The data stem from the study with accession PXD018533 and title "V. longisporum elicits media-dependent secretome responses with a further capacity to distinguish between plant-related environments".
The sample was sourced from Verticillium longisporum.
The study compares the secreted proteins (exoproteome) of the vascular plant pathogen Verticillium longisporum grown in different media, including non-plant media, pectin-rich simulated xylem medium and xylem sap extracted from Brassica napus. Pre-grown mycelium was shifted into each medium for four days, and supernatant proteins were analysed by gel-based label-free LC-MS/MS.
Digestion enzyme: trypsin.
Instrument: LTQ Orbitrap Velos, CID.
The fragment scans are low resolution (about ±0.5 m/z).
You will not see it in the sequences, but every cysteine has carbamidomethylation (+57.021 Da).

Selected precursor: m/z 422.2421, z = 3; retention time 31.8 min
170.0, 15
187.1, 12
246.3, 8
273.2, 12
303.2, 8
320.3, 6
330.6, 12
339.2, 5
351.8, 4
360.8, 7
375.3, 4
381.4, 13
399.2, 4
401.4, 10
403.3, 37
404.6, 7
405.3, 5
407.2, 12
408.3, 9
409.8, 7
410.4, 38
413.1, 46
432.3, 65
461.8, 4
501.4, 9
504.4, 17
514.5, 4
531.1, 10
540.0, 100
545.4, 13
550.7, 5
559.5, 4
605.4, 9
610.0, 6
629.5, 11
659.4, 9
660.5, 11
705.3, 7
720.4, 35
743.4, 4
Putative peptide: KYIVTDLGEVK
Assignment confidence: high
Competing matches: none close
Error: -2.4 ppm | Matched intensity: 39% | Bond coverage: 7 of 10 | Stretches of unproven order: K1-I3, V10-K11
Fragment annotation:
  246.3 y2
  273.2 y5²⁺
  303.2 b5²⁺
  330.6 y6²⁺
  351.8 b6-H2O²⁺
  360.8 b6²⁺
  375.3 y3
  381.4 y7²⁺
  405.3 b3
  432.3 y4
  501.4 b9-H2O²⁺
  504.4 b4
  545.4 y5
  605.4 b5
  660.5 y6
  720.4 b6